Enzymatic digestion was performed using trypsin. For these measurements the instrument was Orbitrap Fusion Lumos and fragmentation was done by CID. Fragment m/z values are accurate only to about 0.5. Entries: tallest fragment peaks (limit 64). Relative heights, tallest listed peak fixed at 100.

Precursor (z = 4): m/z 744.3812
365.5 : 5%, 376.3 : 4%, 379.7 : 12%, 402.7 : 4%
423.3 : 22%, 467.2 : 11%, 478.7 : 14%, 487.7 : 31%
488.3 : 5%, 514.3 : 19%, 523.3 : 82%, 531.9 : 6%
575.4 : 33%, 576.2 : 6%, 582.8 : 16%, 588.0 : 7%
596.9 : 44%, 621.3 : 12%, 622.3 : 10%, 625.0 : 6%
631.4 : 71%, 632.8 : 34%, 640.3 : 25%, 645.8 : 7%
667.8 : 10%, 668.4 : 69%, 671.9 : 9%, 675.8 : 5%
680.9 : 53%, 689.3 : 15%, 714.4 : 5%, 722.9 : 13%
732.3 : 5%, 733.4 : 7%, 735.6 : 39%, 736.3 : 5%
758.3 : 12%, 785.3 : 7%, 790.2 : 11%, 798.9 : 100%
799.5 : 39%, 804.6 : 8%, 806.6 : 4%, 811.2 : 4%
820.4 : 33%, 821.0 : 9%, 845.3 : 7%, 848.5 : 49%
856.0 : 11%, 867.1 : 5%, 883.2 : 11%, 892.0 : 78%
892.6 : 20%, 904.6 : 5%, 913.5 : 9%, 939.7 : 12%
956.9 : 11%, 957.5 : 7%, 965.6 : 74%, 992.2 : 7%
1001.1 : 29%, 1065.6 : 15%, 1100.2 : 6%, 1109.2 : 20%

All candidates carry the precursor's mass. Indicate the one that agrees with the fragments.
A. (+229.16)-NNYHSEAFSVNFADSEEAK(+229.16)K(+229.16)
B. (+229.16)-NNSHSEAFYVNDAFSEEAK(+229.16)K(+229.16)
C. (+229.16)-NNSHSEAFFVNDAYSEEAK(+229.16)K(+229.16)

A ((+229.16)-NNYHSEAFSVNFADSEEAK(+229.16)K(+229.16)). For the b and y ions, the match counts are 32 for A, 15 for B and 15 for C.

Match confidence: 99%
Fragment annotation: y_10^2 798.9, b_7^2 523.3, y_12^2 892.0, y_13^2 965.6, b_10-18^2 680.9, y_11^2 848.5, b_8^2 596.9, y_7^2 632.8, y_6^2 575.4, b_12^2 820.4, b_6^2 487.7, y_14^2 1001.1, b_9^2 640.3, b_5^2 423.3, y_16^2 1109.2, y_15^2 1065.6, b_3 621.3, b_4 758.3, b_4^2 379.7, b_15^2 or y_13-18^2 956.9, y_4^2 467.2, y_12-18^2 883.2, b_13^2 856.0, b_14^2 913.5, y_3 804.6, b_5 845.3, y_14-18^2 992.2, y_5^2 531.9, y_1 376.3, y_3^2 402.7